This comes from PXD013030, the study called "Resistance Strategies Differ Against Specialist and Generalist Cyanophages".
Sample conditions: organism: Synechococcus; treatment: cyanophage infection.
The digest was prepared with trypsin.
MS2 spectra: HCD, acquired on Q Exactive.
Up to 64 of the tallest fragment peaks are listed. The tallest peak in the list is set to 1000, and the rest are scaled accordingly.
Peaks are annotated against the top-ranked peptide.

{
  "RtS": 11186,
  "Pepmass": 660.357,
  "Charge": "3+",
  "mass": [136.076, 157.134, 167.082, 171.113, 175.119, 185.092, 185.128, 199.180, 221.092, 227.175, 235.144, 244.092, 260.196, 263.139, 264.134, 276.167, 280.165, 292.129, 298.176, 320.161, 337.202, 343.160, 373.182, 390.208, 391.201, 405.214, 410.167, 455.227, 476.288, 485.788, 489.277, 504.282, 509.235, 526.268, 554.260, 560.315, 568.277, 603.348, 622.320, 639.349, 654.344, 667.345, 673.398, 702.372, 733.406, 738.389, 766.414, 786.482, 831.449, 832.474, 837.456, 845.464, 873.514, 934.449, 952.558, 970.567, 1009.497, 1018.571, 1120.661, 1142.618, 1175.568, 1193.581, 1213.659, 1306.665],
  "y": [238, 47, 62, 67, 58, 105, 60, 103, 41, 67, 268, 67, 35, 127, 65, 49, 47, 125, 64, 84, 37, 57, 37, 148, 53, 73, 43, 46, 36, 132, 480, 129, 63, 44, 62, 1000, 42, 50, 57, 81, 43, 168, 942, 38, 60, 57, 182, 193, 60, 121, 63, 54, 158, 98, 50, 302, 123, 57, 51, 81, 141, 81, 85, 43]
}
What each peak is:
136.076 imm Y
157.134 int. AL-CO
167.082 int. PS-H2O
171.113 int. VA
175.119 y1
185.092 int. PS
185.128 int. AL
199.180 int. IL-CO
221.092 int. GY
227.175 int. IL
235.144 a2
244.092 int. AGD
263.139 b2
276.167 y2
280.165 int. PSI-H2O
292.129 int. GYA
298.176 int. PSI
320.161 b3
337.202 y6^2+
343.160 int. VAGD
373.182 y3-NH3
390.208 y3
405.214 int. GYAL
485.788 y9^2+
489.277 y4
526.268 a5
554.260 b5
560.315 y5
639.349 a6
667.345 b6
673.398 y6
766.414 b7
786.482 y7
837.456 b8
873.514 y8
952.558 y9-H2O
970.567 y9
1009.497 b10
1142.618 y11
1175.568 b12-H2O
1193.581 b12
1213.659 y12
1306.665 b13
Best candidate: YVGYALVAGDPSILAVNTR (prob. 99%)
PTMs: none; Calculated monoisotopic mass: 1978.0524 Da; Intensity explained: 84%; Observed mass: 1978.049 Da